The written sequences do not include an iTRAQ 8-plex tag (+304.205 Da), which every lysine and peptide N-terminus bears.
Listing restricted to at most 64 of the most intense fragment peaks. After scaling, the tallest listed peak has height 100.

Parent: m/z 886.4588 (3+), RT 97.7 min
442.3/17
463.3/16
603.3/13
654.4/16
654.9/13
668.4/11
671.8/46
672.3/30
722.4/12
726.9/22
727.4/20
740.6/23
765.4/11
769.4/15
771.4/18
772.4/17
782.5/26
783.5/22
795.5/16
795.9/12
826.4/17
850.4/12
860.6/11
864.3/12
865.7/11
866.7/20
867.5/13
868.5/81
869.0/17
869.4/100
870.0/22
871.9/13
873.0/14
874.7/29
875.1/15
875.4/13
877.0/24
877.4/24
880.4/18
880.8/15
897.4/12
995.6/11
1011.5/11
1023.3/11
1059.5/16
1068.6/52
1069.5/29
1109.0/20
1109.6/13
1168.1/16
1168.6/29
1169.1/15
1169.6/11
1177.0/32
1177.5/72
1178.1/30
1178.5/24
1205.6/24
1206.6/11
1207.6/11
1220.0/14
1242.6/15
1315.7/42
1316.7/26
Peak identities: 727.4 is y_5; 826.4 is y_6 +V; 897.4 is y_7 +A; 1011.5 is y_8 +N; 1068.6 is y_9 +G; 1205.6 is y_10 +H; 603.3 is y_10^2; 671.8 is y_11^2 +H; 1059.5 is y_18^2; 442.3 is b_1 +H; 769.4 is b_4 +VEV; 1315.7 is b_9; 726.9 is b_10^2 +H; 795.5 is b_11^2 +H; 1177.5 is b_18^2; 1242.6 is b_19^2 +E; 1168.6 is b_18-H2O^2; 871.9 is b_13-H2O^2 or y_15-H2O^2; 1069.5 is y_9 13C; 1206.6 is y_10 13C; 1316.7 is b_9 13C
Ranked matches: {"HVEVQVFGDHHGNAVYLFER": "very high, 99%"}
Modifications: only the fixed ones
Formula: C114[13C]7H177N34[15N]O33
Theoretical neutral mass: 2656.3453 Da
Precursor error: +3.5 ppm
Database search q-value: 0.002
Measured neutral mass: 2656.355 Da

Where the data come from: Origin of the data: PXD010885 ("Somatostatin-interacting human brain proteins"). The sample derives from Homo sapiens. Experimental condition: material: brain frontal lobe extract; clinical group: non-dementia postmortem; extract: streptavidin affinity capture eluate with biotinylated somatostatin peptide baits; mixed baits: SST28, SST14, SST14Δ7–10 control. The enzyme used for digestion was trypsin. Measured on Orbitrap Fusion ETD (CID). Fragment masses are of low resolution, good to about 0.5 m/z.